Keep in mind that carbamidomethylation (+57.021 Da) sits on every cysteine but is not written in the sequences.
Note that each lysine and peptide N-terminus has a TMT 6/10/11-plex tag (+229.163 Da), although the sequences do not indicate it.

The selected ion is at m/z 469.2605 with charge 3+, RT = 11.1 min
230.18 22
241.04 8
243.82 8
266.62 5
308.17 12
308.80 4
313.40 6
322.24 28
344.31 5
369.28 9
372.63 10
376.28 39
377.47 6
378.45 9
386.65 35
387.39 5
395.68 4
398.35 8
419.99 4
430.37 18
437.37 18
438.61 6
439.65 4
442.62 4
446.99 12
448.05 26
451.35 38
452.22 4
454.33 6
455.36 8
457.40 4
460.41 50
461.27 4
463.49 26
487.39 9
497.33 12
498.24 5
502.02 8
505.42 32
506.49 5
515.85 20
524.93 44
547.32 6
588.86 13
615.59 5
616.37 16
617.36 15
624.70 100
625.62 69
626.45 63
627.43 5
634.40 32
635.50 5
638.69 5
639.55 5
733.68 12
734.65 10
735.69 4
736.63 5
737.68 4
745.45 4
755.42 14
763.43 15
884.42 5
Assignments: [(376.28, "y1 +K"), (505.42, "y2 +E"), (634.40, "y3 +E"), (763.43, "y4 +E"), (369.28, "y7(3+) +REG"), (457.40, "b2 +AR"), (322.24, "b4(2+) +EG"), (386.65, "b5(2+) +E"), (451.35, "b6(2+) +E"), (515.85, "b7(2+) +E"), (487.39, "y2-H2O"), (616.37, "y3-H2O"), (463.49, "parent-H2O(3+)"), (377.47, "y1 13C"), (506.49, "y2 13C"), (635.50, "y3 13C")]
Candidate peptides:
#1 AREGEEEK	leaning
#2 RQEEEEK	doubtful
Another sequence also explains some of the peaks.

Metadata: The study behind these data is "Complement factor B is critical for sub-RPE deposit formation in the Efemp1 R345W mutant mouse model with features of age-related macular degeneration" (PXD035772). Derived from Mus musculus. The proteins had been digested by trypsin. The mass spectrometer used was Orbitrap Fusion Lumos, with CID as the fragmentation method. MS2 resolution: low (0.5 m/z tolerance).